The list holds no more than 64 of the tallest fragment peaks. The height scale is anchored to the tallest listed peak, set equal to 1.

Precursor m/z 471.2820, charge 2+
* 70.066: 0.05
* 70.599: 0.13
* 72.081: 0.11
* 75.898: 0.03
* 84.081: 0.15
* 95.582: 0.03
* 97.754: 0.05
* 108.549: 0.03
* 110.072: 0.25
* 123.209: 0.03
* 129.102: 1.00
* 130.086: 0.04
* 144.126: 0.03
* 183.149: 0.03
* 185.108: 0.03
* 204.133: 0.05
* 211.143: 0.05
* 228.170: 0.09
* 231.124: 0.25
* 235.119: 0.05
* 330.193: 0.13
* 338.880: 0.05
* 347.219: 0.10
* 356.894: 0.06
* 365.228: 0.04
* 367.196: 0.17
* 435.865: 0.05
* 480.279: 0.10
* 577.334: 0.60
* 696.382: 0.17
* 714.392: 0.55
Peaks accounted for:
- imm(P), 70.07
- imm(V), 72.08
- imm(K-17), 84.08
- imm(H), 110.07
- y(1)-18, 129.10
- y(1)-17, 130.09
- y(2), 204.13
- b(2)-17, 211.14
- b(2), 228.17
- internal-HP, 235.12
- b(3)-18, 347.22
- b(3), 365.23
- y(3), 367.20
- y(4), 480.28
- y(5), 577.33
- y(6), 714.39
Possible sequences:
1) VKHPLYGK (confidence 99%)
PTMs: none | Formula: C45H72N12O10 | Theoretical neutral mass: 940.5494 Da | Explained intensity: 75% | Bonds covered: 5 of 7 | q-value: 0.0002 | Source protein: Small ribosomal subunit protein uS17 (rpsQ, A0A1M5L8M4) | Protein's organism: Flavobacterium johnsoniae | Observed mass: 940.549 Da

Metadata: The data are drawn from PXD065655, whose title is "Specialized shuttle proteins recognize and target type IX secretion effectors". The sample originates from Flavobacterium johnsoniae. Sample conditions: strain: CJ1827 (streptomycin-resistant derivative of ATCC 17061); material: cell lysate; medium: Casitone Yeast Extract (CYE); extract: anti-GFP co-immunoprecipitation after DSSO cross-linking. Digest: trypsin. The instrument was Q Exactive Plus. Note that fragments of known charge are reported as if singly charged.